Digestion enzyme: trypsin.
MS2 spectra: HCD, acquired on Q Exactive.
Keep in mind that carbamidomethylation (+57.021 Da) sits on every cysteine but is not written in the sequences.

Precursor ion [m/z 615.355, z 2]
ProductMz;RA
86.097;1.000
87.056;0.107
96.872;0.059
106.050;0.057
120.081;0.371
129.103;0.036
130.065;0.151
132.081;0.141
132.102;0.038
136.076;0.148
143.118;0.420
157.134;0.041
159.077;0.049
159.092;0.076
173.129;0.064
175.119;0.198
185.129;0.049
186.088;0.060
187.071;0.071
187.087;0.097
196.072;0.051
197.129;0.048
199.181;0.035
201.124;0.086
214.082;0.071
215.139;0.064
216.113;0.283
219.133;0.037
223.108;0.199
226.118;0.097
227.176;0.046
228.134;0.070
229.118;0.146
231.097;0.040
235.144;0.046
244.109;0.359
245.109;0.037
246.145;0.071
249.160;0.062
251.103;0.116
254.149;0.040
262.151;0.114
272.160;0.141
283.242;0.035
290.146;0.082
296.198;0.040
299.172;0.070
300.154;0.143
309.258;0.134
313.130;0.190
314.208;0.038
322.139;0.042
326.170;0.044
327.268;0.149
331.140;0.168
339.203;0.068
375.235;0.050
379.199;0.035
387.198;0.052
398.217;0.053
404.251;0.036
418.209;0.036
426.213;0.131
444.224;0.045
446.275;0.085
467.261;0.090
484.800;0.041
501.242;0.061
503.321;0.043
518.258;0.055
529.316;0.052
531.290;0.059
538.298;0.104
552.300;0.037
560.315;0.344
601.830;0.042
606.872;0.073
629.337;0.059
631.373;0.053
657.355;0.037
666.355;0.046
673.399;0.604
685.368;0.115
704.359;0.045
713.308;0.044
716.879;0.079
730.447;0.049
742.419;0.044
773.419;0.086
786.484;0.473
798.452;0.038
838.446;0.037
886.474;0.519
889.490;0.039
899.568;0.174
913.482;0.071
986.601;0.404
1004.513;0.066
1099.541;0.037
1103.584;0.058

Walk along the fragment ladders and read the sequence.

With m/z 615.355 and charge 2+, the precursor has a neutral mass of 1228.695 Da.

y series, C-terminal end first, starting from the mass of water plus a proton (19.018):
y1 175.119: +156.101 = R
y2 262.151: +87.032 = S
y3 375.235: +113.084 = L/I
y4 446.275: +71.040 = A
y5 560.315: +114.040 = N
y6 673.399: +113.084 = L/I
y7 786.484: +113.085 = L/I
y8 899.568: +113.084 = L/I
y9 986.601: +87.033 = S
MH+ - last y ion: 243.10 = possibly D + Q, or E + N, or G + W (order not shown)

The b ions, taken from the N-terminus, build up from a proton (1.007):
b2 244.109: +243.102 = possibly D + Q, or E + N, or G + W (order not shown)
b3 331.140: +87.031 = S
b4 444.224: +113.084 = L/I

These steps get as far as (243.102 Da)SLLLNALSR, leaving the gaps open. L stands for leucine or isoleucine, which have the same mass.

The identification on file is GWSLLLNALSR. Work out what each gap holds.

GW weighs 243.101, for the gap of 243.102.
The whole peptide comes to 1228.693 Da, against 1228.695 measured.

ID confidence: 99%
Assigned peaks: 86.097 L/I immonium | 87.056 N immonium | 157.134 int. AL-CO | 159.092 W immonium | 173.129 int. SL-CO | 175.119 y1 | 185.129 int. AL | 186.088 int. NA | 199.181 int. LL-CO | 201.124 int. SL | 216.113 a2 | 227.176 int. LL | 228.134 int. LN | 244.109 b2 | 254.149 int. ALS-H2O | 262.151 y2 | 272.160 int. ALS | 296.198 int. SLL-H2O | 299.172 int. LNA | 313.130 b3-H2O | 314.208 int. SLL | 331.140 b3 | 375.235 y3 | 426.213 b4-H2O | 444.224 b4 | 446.275 y4 | 484.800 y9-H2O++ | 560.315 y5 | 673.399 y6 | 786.484 y7 | 838.446 b8-NH3 | 899.568 y8 | 986.601 y9